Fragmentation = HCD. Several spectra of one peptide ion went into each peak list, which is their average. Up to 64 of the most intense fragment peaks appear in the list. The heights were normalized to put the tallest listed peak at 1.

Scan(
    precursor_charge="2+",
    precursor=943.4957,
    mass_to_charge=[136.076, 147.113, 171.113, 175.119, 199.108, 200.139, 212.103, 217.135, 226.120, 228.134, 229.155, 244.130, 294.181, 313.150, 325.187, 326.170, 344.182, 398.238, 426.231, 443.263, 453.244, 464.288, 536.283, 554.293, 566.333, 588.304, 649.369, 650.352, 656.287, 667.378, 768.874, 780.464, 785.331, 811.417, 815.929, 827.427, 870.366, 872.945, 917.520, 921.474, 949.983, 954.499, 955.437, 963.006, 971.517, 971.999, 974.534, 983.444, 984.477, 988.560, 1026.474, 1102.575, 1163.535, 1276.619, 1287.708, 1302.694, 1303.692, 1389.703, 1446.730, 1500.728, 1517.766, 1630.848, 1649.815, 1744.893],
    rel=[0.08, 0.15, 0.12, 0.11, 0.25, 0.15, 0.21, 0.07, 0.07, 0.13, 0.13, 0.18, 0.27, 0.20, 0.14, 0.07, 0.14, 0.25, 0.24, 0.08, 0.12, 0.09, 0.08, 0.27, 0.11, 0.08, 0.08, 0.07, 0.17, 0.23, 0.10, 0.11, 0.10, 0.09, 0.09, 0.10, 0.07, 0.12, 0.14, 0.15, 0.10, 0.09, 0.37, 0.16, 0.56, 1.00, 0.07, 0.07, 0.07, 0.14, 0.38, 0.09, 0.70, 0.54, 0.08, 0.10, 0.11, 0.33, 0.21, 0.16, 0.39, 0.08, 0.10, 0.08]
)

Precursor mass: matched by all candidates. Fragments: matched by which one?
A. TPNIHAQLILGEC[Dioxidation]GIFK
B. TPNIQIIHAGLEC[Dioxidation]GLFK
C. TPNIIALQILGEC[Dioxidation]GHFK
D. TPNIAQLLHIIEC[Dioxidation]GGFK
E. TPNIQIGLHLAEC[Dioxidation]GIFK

B
Series b and y, matched ions: 9 for A, 12 for B, 7 for C, 8 for D and 10 for E.

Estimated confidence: firm, 99%
Fragment matches:
147.113  y1
294.181  y2
464.288  y4
199.108  b2
313.150  b3
426.231  b4
554.293  b5
667.378  b6
780.464  b7
917.520  b8
988.560  b9
1287.708  b12
536.283  b5-18
649.369  b6-18
650.352  b6-17
171.113  a2
398.238  a4
325.187  PNI internal
453.244  PNIQ internal
566.333  PNIQI internal